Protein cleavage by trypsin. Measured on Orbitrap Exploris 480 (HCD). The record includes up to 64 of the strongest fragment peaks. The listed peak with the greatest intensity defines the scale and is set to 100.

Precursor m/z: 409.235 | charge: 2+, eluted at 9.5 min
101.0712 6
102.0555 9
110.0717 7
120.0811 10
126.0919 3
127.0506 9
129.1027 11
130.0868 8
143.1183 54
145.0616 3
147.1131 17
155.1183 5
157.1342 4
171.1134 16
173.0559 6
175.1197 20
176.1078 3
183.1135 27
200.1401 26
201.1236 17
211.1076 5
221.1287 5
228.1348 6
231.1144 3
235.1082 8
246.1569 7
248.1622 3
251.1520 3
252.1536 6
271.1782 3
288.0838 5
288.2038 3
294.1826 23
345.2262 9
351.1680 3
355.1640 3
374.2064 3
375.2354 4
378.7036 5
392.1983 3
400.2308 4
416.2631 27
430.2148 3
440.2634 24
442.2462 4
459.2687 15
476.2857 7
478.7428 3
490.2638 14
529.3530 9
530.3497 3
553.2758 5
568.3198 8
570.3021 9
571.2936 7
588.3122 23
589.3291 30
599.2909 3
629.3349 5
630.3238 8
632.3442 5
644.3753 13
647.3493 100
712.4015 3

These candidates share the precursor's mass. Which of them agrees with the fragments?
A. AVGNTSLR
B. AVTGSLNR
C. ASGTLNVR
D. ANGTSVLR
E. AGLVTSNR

Candidate A, AVGNTSLR. Tally of matched b and y ions: 7 for A, 3 for B, 1 for C, 2 for D and 1 for E.

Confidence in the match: 0.99
Peak assignments: 143.1183 = a2 | 171.1134 = b2 | 175.1197 = y1 | 200.1401 = a3 | 228.1348 = b3 | 271.1782 = y2-17 | 288.2038 = y2 | 375.2354 = y3 | 476.2857 = y4 | 629.3349 = y6-18 | 630.3238 = y6-17 | 647.3493 = y6